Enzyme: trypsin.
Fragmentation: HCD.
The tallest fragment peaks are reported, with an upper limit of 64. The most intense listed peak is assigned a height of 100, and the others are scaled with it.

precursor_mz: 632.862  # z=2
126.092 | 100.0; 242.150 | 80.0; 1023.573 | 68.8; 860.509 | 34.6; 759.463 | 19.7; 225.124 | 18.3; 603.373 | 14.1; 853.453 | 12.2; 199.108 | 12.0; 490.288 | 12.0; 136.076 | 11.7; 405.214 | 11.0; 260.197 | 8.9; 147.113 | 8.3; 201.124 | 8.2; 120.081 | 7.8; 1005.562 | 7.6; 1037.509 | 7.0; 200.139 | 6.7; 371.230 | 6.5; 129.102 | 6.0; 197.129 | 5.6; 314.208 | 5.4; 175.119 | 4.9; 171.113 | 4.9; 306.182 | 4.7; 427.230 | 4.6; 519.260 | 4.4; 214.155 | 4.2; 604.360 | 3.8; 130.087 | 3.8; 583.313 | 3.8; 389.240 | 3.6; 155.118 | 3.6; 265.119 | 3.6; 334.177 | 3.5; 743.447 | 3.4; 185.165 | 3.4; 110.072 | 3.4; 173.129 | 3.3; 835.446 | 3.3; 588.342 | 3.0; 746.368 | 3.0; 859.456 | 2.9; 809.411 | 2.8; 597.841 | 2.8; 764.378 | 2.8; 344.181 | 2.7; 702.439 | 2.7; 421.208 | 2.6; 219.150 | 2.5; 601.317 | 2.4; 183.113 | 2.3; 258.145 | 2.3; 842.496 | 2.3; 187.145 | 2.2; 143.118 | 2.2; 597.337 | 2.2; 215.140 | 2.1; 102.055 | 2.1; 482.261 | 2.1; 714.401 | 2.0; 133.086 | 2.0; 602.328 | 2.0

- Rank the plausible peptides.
  [+42.0106]-AKYTGVLTELK (0.85) or AK[+42.0106]YTGVLTELK (0.10)

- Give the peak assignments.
  imm E (102.055) | y1-H2O (129.102) | y1-NH3 (130.087) | imm Y (136.076) | y1 (147.113) | internal-LT-CO (187.145) | internal-LT-H2O (197.129) | a2 (214.155) | internal-LT (215.140) | b2-NH3 (225.124) | b2 (242.150) | internal-TGV (258.145) | y2 (260.197) | internal-YT (265.119) | internal-VLT (314.208) | internal-LTE (344.181) | y3-H2O (371.230) | y3 (389.240) | b3 (405.214) | internal-YTGV (421.208) | y4 (490.288) | y5 (603.373) | y6 (702.439) | y7 (759.463) | y8-H2O (842.496) | b8-NH3 (859.456) | y8 (860.509) | y9-H2O (1005.562) | y9 (1023.573)

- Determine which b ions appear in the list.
  b2 and b3.

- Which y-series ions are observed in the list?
  y1, y2, y3, y4, y5, y6, y7, y8 and y9.